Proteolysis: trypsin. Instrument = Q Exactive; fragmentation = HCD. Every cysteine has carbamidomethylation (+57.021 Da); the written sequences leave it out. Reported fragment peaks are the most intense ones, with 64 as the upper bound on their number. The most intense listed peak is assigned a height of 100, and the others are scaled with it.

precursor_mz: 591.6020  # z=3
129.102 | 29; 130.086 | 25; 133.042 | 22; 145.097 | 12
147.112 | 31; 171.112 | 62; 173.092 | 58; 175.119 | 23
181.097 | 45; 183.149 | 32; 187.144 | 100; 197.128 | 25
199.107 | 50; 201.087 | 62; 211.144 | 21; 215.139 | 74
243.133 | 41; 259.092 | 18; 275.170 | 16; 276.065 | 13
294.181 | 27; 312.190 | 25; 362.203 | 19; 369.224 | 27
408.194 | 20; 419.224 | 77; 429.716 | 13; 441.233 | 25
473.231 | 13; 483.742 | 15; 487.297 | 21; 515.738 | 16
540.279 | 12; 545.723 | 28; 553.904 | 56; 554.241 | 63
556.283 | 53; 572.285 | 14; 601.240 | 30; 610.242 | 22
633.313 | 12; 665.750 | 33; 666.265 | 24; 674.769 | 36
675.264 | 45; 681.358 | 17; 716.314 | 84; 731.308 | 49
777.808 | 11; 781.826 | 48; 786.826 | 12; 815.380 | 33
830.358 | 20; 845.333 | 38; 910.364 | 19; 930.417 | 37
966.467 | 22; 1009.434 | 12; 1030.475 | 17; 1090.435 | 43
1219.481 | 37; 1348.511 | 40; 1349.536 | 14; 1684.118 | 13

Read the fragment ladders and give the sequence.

Precursor neutral mass is 1771.784 Da (m/z 591.6020, charge state 3+).

y series, read from the C-terminus, starting from water plus a proton (19.018):
y1 147.112: +128.094 = K
y ion 275.170: +128.058 = a gap (could be Q, or A + G, in either order)
y ion 362.203: +87.033 = S
y ion 419.224: +57.021 = G
y ion 556.283: +137.059 = H
y ion 716.314: +160.031 = C(+57.02)
y ion 815.380: +99.066 = V
y ion 930.417: +115.037 = D
y ion 1090.435: +160.018 = C(+57.02)
y ion 1219.481: +129.046 = E
y ion 1348.511: +129.030 = E
How far from the last y ion to MH+? 424.28 = unidentified residues

Stepping through the b ions from the N-terminus, beginning from a proton (1.007):
b2 211.144: +210.137 = a gap (could be L/I + P, in either order)
b3 312.190: +101.046 = T

Across the two ladders, b 312.190 to the complement of y 1348.511: 113.10 = L/I

Sequence with mass gaps: [210.137 Da]TLEECDVCHGS[128.058 Da]K. L = Leu or Ile.

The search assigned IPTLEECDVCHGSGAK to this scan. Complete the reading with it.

IP weighs 210.137, for the gap of 210.137.
GA weighs 128.059, for the gap of 128.058.
The whole peptide comes to 1771.787 Da, against 1771.784 measured.

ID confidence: 99%
Matched peaks: y1-H2O (129.102), y1-NH3 (130.086), immonium C(cam) (133.042), y1 (147.112), internal-PT-CO (171.112), y4-NH3^2 (173.092), internal-PT-H2O (181.097), a2 (183.149), internal-TL-CO (187.144), internal-TL-H2O (197.128), internal-PT (199.107), b2 (211.144), internal-TL (215.139), internal-LE (243.133), internal-EE (259.092), y3 (275.170), internal-CD (276.065), b3-H2O (294.181), b3 (312.190), y4 (362.203), y8^2 (408.194), y5 (419.224), internal-PTLE (441.233), y10^2 (545.723), y15^3 (553.904), y15^3+i (554.241), y6 (556.283), y11-H2O^2 (601.240), y11^2 (610.242), y12^2 (674.769), y7 (716.314), y13^2 (731.308), y14^2 (781.826), y8 (815.380), y15^2 (830.358), y9 (930.417), y10 (1090.435), y11 (1219.481), y12 (1348.511)